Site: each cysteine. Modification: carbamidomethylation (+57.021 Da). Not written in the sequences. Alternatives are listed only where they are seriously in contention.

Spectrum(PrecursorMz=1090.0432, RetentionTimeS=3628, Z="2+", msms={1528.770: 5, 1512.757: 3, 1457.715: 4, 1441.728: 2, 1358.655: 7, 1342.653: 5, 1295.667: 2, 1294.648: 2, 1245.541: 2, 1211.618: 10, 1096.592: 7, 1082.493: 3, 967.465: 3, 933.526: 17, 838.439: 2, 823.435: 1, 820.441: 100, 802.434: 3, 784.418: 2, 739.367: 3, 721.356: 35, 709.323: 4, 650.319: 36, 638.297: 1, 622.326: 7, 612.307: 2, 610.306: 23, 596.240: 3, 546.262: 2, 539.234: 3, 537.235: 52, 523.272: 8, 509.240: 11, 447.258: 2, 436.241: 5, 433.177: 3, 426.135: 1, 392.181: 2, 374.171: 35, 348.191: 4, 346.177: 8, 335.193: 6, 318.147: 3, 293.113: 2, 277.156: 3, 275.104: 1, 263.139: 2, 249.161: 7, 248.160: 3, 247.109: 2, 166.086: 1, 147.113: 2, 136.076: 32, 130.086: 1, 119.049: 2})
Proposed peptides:
1. QYVYIAVMDYLPISSTSTK (confidence 0.90)
Modifications: none; Formula: C100H155N21O31S; Mass error: -9.2 ppm; Matched intensity: 75%; Bonds covered: 13 of 18; Protein: Inactive phospholipase D5 (PLD5, Q8N7P1); Residues: 338-356; Order not shown by the fragments: Q1-I5, P12-I13
Explained peaks:
147.113	y1 +K
248.160	y2 +T
335.193	y3 +S
436.241	y4 +T
523.272	y5 +S
610.306	y6 +S
820.441	y8 +PI
933.526	y9 +L
1096.592	y10 +Y
1211.618	y11 +D
1342.653	y12 +M
1441.728	y13 +V
1512.757	y14 +A
130.086	y1-NH3
802.434	y8-H2O
275.104	b2-NH3
374.171	b3-NH3
537.235	b4-NH3
650.319	b5-NH3
249.161	internal YI-CO
263.139	internal YV
277.156	internal YI
348.191	internal YIA
392.181	internal DYL
447.258	internal VYIA
136.076	immonium Y

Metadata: This sample is of Homo sapiens origin. The proteins were cleaved with trypsin. MS2 fragmentation method: HCD.